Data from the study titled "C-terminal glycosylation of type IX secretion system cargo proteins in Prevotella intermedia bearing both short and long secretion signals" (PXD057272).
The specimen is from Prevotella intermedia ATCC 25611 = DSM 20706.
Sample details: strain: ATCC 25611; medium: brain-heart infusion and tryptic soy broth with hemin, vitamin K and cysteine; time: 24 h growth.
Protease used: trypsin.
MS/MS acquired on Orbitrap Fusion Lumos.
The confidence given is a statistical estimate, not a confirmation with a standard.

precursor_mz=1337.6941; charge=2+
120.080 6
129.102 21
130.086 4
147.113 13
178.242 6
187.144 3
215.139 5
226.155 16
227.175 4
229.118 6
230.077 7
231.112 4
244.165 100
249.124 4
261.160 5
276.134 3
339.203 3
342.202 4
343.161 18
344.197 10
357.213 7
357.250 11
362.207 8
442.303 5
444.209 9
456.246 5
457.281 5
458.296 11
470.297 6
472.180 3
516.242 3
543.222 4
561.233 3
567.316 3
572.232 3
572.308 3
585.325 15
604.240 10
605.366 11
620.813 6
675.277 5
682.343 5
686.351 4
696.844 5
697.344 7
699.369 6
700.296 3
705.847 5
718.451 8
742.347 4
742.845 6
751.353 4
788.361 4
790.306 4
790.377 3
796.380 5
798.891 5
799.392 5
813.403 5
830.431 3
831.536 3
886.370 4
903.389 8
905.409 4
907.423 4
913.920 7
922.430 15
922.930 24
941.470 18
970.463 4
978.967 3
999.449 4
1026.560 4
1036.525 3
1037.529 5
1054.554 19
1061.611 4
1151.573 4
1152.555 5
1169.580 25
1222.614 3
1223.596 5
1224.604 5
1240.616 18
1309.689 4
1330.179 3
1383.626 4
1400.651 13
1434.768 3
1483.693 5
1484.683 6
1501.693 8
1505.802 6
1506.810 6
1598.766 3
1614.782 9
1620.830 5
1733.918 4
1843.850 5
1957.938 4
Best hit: KLDLDNNQLDAC[+57.0215]TINDILFTIPK [0.99]
Elemental formula: C117H192N30O39S
Monoisotopic mass: 2673.3684 Da
Precursor mass error: +2.0 ppm
Explained intensity: 82%
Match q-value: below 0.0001
Measured neutral mass: 2673.374 Da
Residues the ladder does not order: K1-D3, N15-D16
Marked peaks:
y1	147.113
y2	244.165
y3	357.250
y4	458.296
y5	605.366
y6	718.451
y7	831.536
y12	1434.768
y13	1505.802
y14	1620.830
y15	1733.918
b3	357.213
b4	470.297
b5	585.325
b6	699.369
b7	813.403
b8	941.470
b9	1054.554
b10	1169.580
b11	1240.616
b11(2+)	620.813
b12	1400.651
b13	1501.693
b13(2+)	751.353
b14	1614.782
b16	1843.850
b16(2+)	922.430
b17(2+)	978.967
y1-H2O	129.102
y1-NH3	130.086
y2-H2O	226.155
b3-H2O	339.203
b5-H2O	567.316
b6-NH3	682.343
b7-NH3	796.380
b9-NH3	1037.529
b10-H2O	1151.573
b10-NH3	1152.555
b11-H2O	1222.614
b11-NH3	1223.596
b12-NH3	1383.626
b13-H2O	1483.693
b13-H2O(2+)	742.347
b13-NH3(2+)	742.845
b14-H2O(2+)	798.891
b16-NH3(2+)	913.920
b17-NH3(2+)	970.463
a4	442.303
a9	1026.560
internal TI-CO	187.144
internal TI	215.139
internal IL	227.175
internal LD	229.118
internal DN	230.077
internal FT-H2O	231.112
internal FT	249.124
internal LF	261.160
internal LDL	342.202
internal LDN	343.161
internal LFT-H2O	344.197
internal LFT	362.207
internal TIND	444.209
internal INDI	456.246
internal DNNQ	472.180
immonium F	120.080
b14-H2O(2+) iso1	799.392
b16(2+) iso1	922.930
b11-NH3 iso1	1224.604
y13 iso1	1506.810